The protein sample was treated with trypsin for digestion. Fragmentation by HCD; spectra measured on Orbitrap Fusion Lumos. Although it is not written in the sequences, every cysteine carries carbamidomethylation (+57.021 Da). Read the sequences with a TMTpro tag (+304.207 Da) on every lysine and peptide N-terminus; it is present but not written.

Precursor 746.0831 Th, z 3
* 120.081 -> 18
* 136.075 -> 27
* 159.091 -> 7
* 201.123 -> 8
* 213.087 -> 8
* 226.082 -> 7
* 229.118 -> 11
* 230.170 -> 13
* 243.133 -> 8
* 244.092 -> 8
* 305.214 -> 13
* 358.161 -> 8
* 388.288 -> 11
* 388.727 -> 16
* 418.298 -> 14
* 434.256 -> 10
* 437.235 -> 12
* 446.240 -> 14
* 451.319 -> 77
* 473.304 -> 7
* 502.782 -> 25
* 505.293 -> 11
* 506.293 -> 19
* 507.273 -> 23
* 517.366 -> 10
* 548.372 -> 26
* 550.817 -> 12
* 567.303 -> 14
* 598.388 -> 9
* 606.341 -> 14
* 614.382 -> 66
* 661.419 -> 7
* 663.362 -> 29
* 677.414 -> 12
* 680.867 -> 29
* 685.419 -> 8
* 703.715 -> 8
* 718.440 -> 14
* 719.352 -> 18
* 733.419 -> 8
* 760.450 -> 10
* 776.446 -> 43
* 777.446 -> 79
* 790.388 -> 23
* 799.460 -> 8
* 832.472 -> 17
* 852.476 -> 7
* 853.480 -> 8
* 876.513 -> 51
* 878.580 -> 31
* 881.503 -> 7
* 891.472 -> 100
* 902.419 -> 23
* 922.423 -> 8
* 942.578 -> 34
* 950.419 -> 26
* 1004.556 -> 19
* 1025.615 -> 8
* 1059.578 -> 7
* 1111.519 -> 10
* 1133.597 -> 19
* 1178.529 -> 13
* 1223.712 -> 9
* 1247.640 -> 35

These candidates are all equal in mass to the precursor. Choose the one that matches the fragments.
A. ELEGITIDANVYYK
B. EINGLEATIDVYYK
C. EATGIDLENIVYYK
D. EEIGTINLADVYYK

The answer is C, EATGIDLENIVYYK.

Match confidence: very high
Annotation: imm Y 136.08, internal-ID-CO 201.12, internal-EN-H2O 226.08, internal-ID 229.12, internal-LE 243.13, internal-EN 244.09, tag ion 305.21, internal-DLE 358.16, b1 434.26, y1 451.32, b2 505.29, b3 606.34, y2 614.38, b4 663.36, b5 776.45, y3 777.45, y4 876.51, b6 891.47, b7 1004.56, b8 1133.60, b9 1247.64